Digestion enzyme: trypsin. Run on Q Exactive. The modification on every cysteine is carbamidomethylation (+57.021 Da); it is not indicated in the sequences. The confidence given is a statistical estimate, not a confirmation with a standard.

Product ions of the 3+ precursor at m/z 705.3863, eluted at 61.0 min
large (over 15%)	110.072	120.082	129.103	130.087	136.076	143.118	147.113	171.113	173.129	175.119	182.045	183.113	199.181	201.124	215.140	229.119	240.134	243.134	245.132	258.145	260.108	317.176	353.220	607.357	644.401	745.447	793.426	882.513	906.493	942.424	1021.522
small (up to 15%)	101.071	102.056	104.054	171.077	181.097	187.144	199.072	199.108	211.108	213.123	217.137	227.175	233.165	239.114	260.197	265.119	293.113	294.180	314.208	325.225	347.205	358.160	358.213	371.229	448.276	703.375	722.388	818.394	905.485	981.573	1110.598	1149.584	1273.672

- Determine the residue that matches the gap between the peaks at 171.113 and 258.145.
  It works out to 87.032, which fits serine (S) (residue mass 87.032).

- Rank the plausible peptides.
  GLSLIEVEYEVHTPVSTIK, probability 0.99

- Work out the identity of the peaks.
  102.056 = imm(E); 110.072 = imm(H); 129.103 = y1-H2O; 130.087 = y1-NH3; 136.076 = imm(Y); 143.118 = a2; 147.113 = y1; 171.113 = b2; 173.129 = internal-LS-CO; 181.097 = internal-TP-H2O; 183.113 = internal-LS-H2O; 187.144 = internal-TI-CO; 199.108 = internal-TP; 199.181 = internal-LI-CO; 201.124 = internal-LS; 211.108 = internal-EV-H2O; 215.140 = internal-TI; 227.175 = internal-LI; 229.119 = internal-EV; 239.114 = internal-HT; 240.134 = b3-H2O; 243.134 = internal-IE; 258.145 = b3; 260.197 = y2; 265.119 = internal-EY-CO; 293.113 = internal-EY; 314.208 = internal-LSL; 353.220 = b4-H2O; 358.160 = internal-EVE; 371.229 = b4; 448.276 = y4; 644.401 = y6; 745.447 = y7; 882.513 = y8; 981.573 = y9; 1273.672 = y11
Likely co-fragmented peptide: DM[Oxidation]QDLADFIATR, charge 2, m/z 706.33; its peaks: 175.119 = y1; 347.205 = y3; 607.357 = y5; 722.388 = y6; 793.426 = y7; 1149.584 = y10